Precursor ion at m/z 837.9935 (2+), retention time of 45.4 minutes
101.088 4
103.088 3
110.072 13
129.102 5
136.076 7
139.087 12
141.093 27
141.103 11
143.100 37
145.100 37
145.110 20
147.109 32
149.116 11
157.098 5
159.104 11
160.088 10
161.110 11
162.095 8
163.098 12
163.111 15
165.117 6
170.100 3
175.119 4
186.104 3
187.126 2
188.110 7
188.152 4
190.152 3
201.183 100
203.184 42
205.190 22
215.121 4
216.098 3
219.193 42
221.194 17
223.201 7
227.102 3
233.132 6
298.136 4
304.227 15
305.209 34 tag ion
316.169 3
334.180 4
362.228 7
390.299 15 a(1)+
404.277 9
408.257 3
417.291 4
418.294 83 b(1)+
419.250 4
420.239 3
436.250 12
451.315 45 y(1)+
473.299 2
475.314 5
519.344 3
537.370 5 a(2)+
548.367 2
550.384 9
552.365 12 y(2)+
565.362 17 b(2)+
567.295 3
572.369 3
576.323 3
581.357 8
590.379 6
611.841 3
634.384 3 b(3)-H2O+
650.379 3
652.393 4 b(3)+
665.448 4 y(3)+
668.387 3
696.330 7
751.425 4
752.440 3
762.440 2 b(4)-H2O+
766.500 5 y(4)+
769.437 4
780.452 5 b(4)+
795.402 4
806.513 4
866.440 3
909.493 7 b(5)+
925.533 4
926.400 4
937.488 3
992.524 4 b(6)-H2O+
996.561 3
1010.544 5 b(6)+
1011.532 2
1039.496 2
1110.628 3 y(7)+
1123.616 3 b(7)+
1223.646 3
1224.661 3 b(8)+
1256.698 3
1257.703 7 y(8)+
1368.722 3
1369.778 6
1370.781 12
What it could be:
1. [iTRAQ8plex]-IFSQETLTK[iTRAQ8plex]	0.99
PTMs: an iTRAQ 8-plex tag on the N-terminus and an iTRAQ 8-plex tag on K9; Molecular formula: C62[13C]14H127N17[15N]2O22; Error: -5.3 ppm; Bonds covered: 8 of 8; Protein: Prenylcysteine oxidase 1 (PCYOX1, Q9UHG3); Residues: 407-415; Taxon: Homo sapiens; Neutral mass: 1673.972 Da; Residues the ladder does not order: none

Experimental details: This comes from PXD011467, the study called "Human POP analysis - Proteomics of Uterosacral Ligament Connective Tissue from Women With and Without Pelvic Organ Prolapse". The analysed material came from Homo sapiens. Experimental condition: material: uterosacral ligament connective tissue. Enzyme: trypsin. Spectra were acquired on Q Exactive.